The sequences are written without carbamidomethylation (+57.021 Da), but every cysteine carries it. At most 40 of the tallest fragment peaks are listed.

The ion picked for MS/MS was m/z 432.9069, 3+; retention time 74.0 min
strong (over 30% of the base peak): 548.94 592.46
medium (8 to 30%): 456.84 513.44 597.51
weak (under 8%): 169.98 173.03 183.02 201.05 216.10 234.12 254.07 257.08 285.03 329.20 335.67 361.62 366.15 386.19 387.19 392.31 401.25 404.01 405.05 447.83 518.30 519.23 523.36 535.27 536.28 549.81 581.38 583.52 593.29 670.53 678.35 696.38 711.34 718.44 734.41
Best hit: ISALELFHPNR 99%
PTMs: none | Formula: C59H93N17O16 | Monoisotopic mass: 1295.6986 Da | Intensity explained: 74% | Backbone bonds with an ion: 6 of 10 | Protein match: Signal recognition particle protein (ffh, Q601Z1) | Species: Mesomycoplasma hyopneumoniae | Precursor neutral mass: 1295.699 Da | Order not fixed by the main ion series: L6-H8, P9-R11
Matched peaks:
- a2, 173.03
- b2, 201.05
- y3, 386.19
- y3 M+1, 387.19
- y6^2, 392.31
- y7^2, 456.84
- y8^2, 513.44
- y9^2, 548.94
- y10^2, 592.46

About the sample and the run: Organisms in this study: Mesomycoplasma hyopneumoniae 232 and Mycoplasma feriruminatoris. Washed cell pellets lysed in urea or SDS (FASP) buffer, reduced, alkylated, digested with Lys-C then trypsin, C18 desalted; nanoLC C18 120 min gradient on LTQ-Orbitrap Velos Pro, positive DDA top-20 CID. Recorded for this sample: strain: 232; material: cells; medium: Hayflick medium without glucose with 0.5% sodium pyruvate; time: 48 h growth. The proteins had been digested by trypsin. For these measurements the instrument was LTQ Orbitrap Velos and fragmentation was done by CID. MS2 resolution: low (0.5 m/z tolerance).